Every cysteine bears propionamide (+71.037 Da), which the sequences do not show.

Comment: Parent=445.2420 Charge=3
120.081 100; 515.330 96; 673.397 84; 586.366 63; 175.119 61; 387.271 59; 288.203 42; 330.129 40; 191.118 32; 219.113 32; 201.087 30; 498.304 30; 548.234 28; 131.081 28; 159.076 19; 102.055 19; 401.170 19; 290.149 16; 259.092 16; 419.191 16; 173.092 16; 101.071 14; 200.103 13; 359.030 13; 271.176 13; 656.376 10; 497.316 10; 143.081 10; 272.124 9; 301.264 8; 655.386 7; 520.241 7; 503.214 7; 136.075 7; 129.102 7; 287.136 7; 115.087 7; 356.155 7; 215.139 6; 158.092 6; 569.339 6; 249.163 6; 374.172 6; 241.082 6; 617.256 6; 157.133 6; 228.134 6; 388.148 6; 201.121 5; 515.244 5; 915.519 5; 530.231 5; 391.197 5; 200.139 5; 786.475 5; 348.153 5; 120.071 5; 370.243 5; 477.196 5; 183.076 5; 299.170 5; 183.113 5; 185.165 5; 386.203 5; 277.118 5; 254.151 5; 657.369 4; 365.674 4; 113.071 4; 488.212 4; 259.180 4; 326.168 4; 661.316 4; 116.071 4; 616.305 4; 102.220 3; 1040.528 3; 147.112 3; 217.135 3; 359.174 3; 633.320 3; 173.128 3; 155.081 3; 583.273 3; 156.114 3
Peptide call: FAAEEISAQVLR
Confidence in the match: 99%
Could also be: none
Mods: none; Elemental formula: C59H96N16O19; Theoretical neutral mass: 1332.7038 Da; Precursor mass error: +0.3 ppm; Explained intensity: 83%; Bond coverage: 10 of 11; Measured neutral mass: 1332.704 Da
Explained peaks: imm. Q = 101.07, imm. E = 102.06, int. AA-CO = 115.09, imm. F = 120.08, int. SA-CO = 131.08, int. AA = 143.08, y1-NH3 = 158.09, int. SA = 159.08, int. AE-CO = 173.09, int. IS-CO = 173.13, y1 = 175.12, int. AE-H2O = 183.08, int. IS-H2O = 183.11, a2 = 191.12, int. AQ = 200.10, int. QV-CO = 200.14, int. AE = 201.09, int. IS = 201.12, b2 = 219.11, int. QV = 228.13, int. EE-H2O = 241.08, int. EE = 259.09, y2-NH3 = 271.18, int. AAE = 272.12, int. SAQ = 287.14, y2 = 288.20, b3 = 290.15, int. AQV = 299.17, int. AEE = 330.13, y3-NH3 = 370.24, int. SAQV = 386.20, y3 = 387.27, a4 = 391.20, b4 = 419.19, y4-H2O = 497.32, y4-NH3 = 498.30, y4 = 515.33, a5 = 520.24, b5 = 548.23, y5-NH3 = 569.34, y5 = 586.37, a6 = 633.32, y6-H2O = 655.39, y6-NH3 = 656.38, b6 = 661.32, y6 = 673.40, y7 = 786.48, y8 = 915.52

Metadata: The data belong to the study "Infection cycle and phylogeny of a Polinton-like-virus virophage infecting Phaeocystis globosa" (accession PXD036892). Experimental condition: method: Q Exactive HF. Peptides were produced with trypsin as the protease. Fragmentation was carried out by HCD.